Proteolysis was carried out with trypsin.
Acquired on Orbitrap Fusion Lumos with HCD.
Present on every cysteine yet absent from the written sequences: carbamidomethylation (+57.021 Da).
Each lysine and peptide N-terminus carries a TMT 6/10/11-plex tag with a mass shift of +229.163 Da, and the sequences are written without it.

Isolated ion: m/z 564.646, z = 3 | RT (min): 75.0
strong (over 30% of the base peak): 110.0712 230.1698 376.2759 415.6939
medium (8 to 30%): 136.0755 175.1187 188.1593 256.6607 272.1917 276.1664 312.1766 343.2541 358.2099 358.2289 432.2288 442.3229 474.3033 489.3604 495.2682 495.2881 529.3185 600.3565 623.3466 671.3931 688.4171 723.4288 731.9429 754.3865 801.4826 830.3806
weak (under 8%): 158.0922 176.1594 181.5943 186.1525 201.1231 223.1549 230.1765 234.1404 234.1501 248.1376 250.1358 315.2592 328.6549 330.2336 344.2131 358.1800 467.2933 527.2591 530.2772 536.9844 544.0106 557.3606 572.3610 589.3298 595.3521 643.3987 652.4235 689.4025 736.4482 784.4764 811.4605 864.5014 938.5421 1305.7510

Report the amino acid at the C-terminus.
It is arginine (R).

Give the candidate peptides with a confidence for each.
QHQMHLVDSIVR (0.99)

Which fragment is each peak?
175.1187 -> y1; 474.3033 -> y4; 589.3298 -> y5; 801.4826 -> y7; 938.5421 -> y8; 358.2289 -> b1; 495.2881 -> b2; 623.3466 -> b3; 312.1766 -> b3 2+; 754.3865 -> b4; 158.0922 -> y1-NH3; 330.2336 -> a1; 467.2933 -> a2; 595.3521 -> a3; 110.0712 -> immonium H; 230.1698 -> whole tag